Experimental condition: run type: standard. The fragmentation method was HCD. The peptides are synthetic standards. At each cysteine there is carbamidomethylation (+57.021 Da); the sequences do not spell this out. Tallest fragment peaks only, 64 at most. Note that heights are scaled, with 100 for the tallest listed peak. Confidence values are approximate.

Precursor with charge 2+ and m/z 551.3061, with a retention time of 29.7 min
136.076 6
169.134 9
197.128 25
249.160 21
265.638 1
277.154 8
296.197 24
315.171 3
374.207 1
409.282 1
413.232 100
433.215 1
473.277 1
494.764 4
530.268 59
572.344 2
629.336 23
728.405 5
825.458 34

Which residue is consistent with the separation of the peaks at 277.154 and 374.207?
For a gap of 97.053, the match is proline (P), with residue mass 97.053.

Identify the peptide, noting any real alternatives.
LYPVVPGNSR - 0.99

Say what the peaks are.
m/z 136.076: immonium Y
m/z 169.134: PV-CO internal
m/z 197.128: PV internal
m/z 249.160: a(2)
m/z 265.638: y(5)²⁺
m/z 277.154: b(2)
m/z 296.197: PVV internal
m/z 315.171: y(6)²⁺
m/z 374.207: b(3)
m/z 413.232: y(8)²⁺
m/z 433.215: y(4)
m/z 473.277: b(4)
m/z 494.764: y(9)²⁺
m/z 530.268: y(5)
m/z 572.344: b(5)
m/z 629.336: y(6)
m/z 728.405: y(7)
m/z 825.458: y(8)